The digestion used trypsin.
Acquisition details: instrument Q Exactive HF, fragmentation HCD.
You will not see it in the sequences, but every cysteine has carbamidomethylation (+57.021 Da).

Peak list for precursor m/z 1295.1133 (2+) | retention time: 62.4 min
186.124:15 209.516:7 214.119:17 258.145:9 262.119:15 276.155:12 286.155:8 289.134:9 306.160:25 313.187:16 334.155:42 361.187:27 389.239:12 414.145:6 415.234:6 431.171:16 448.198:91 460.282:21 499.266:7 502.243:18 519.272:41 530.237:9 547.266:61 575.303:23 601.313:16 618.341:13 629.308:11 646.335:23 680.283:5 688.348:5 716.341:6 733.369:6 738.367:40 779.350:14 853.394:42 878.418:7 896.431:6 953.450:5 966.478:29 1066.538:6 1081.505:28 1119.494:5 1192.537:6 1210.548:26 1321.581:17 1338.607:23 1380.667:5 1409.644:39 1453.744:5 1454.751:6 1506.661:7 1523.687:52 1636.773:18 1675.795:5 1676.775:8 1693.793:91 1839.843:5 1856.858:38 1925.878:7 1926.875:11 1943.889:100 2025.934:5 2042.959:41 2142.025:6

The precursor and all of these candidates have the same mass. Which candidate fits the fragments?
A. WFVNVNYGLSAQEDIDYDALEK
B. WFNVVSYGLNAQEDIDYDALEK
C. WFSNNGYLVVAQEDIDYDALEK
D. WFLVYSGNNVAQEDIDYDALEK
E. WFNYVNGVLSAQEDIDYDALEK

The peptide is WFNVVSYGLNAQEDIDYDALEK (B). Matched b and y ion counts: 16 for A, 25 for B, 12 for C, 12 for D and 14 for E.

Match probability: 99%
Assignments:
ion	m/z
int. NV-CO	186.124
int. NV	214.119
y2-H2O	258.145
int. FN	262.119
y2	276.155
a2	306.160
int. NVV	313.187
b2	334.155
int. FNV	361.187
y3	389.239
b3-NH3	431.171
b3	448.198
a4	519.272
b4-NH3	530.237
b4	547.266
y5	575.303
a5	618.341
b5-NH3	629.308
b5	646.335
b6-NH3	716.341
b6	733.369
y6	738.367
y7	853.394
b7-H2O	878.418
b7	896.431
b8	953.450
y8	966.478
b9	1066.538
y9	1081.505
y10-H2O	1192.537
y10	1210.548
y11-NH3	1321.581
y11	1338.607
y12	1409.644
y13-NH3	1506.661
y13	1523.687
y14	1636.773
y15-H2O	1675.795
y15-NH3	1676.775
y15	1693.793
y16-NH3	1839.843
y16	1856.858
y17-H2O	1925.878
y17-NH3	1926.875
y17	1943.889
y18-NH3	2025.934
y18	2042.959
y19	2142.025